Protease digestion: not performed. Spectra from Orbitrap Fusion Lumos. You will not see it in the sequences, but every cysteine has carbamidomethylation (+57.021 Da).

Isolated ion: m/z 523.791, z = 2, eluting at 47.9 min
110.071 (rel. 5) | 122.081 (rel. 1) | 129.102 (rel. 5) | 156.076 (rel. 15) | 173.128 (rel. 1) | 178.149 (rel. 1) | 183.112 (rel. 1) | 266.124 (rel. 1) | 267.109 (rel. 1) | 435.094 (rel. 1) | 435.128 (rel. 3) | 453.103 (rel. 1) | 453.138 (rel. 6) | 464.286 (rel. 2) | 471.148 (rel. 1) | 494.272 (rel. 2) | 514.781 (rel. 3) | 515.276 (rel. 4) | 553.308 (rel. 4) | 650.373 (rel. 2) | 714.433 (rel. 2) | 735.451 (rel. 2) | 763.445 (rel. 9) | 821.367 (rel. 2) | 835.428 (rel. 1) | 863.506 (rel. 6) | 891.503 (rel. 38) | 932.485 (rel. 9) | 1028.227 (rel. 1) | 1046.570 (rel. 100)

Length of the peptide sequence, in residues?
Peptide length = 9 residues.

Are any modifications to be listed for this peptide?
Yes, modified as follows: cyclisation to pyroglutamate on the N-terminus.

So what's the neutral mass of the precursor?
Neutral mass: 1045.567 Da; formula: (m/z − 1.00728) × 2.

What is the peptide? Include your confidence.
{"(-17.03)-QVSVRPLQH": 0.99}

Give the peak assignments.
Imm-H = 110.07 | y1 = 156.08 | a2 = 183.11 | y2-H2O = 266.12 | y2-NH3 = 267.11 | y4 = 494.27 | prec-H2O++ = 514.78 | prec-NH3++ = 515.28 | b5 = 553.31 | a7 = 735.45 | b7 = 763.45 | a8 = 863.51 | b8 = 891.50 | prec = 1046.57

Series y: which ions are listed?
y1 and y4.

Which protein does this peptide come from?
Dolichyl-diphosphooligosaccharide--protein glycosyltransferase 48 kDa subunit (DDOST, P39656), residues 407 to 415.